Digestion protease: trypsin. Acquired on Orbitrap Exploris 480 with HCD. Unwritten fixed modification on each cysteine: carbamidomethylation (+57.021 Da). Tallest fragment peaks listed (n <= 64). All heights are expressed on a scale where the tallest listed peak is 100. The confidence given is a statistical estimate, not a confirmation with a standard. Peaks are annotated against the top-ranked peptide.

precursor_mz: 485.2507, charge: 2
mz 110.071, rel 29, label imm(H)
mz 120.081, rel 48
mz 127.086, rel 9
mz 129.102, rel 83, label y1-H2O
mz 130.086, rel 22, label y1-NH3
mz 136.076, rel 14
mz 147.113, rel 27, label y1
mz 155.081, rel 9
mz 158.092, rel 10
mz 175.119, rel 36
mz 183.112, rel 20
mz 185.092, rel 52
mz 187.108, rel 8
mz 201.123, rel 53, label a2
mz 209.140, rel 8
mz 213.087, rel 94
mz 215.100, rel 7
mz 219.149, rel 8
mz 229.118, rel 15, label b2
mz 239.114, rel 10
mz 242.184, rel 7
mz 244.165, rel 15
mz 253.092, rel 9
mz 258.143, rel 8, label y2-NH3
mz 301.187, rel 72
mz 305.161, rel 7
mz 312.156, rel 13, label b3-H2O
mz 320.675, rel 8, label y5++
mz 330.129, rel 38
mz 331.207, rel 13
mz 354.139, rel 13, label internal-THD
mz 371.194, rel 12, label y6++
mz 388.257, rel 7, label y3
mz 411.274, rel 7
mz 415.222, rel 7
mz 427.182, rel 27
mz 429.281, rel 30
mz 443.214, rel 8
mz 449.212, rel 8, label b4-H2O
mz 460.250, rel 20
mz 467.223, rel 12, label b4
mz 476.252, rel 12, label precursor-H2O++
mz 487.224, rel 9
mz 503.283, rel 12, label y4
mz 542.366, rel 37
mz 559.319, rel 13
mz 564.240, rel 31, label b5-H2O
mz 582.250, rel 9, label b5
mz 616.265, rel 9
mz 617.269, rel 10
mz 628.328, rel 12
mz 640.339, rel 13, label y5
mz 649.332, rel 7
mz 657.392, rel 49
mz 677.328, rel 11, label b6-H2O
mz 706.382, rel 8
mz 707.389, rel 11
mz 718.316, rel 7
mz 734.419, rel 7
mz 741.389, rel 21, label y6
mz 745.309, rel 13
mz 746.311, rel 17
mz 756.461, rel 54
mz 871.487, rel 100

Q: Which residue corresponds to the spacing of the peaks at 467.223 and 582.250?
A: Subtraction gives 115.027, which matches the residue mass of aspartate (D) (115.027).

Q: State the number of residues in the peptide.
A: 8 residues.

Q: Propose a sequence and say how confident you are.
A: EVTHDLQK
Estimated probability: 99%

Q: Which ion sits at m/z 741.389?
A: The peak at m/z 741.389 comes from y6, that is, the last 6 residues (THDLQK), charge 1+.

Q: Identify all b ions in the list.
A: b2, b4 and b5.

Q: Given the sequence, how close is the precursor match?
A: Error in ppm: -6.0 (calculated m/z 485.2536).